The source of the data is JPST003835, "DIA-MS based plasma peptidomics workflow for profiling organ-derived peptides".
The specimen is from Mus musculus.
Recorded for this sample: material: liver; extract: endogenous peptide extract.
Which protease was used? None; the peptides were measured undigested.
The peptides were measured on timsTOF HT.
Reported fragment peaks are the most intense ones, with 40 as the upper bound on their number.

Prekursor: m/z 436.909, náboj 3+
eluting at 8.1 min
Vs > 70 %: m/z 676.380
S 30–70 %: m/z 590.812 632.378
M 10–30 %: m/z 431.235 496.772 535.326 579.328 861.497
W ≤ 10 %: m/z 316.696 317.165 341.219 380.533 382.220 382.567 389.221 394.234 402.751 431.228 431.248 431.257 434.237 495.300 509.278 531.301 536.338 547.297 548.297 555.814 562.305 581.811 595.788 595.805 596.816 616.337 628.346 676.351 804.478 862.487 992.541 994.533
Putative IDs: {"KSTMGKPQRLY": "99%"}
PTMs: none
Formula: C57H97N17O16S
Backbone bonds with an ion: 7 of 10
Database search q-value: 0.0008
Residues whose order the peaks leave open: Q8-Y11
Fragment assignments: 579.328 = y4 | 676.380 = y5 | 804.478 = y6 | 861.497 = y7 | 431.248 = y7++ | 992.541 = y8 | 496.772 = y8++ | 547.297 = y9++ | 590.812 = y10++ | 434.237 = y3-NH3 | 562.305 = y4-NH3 | 581.811 = y10-H2O++ | 555.814 = b10-NH3++ | 431.235 = p-NH3+++ | 317.165 = int. MGK | 382.220 = int. PQR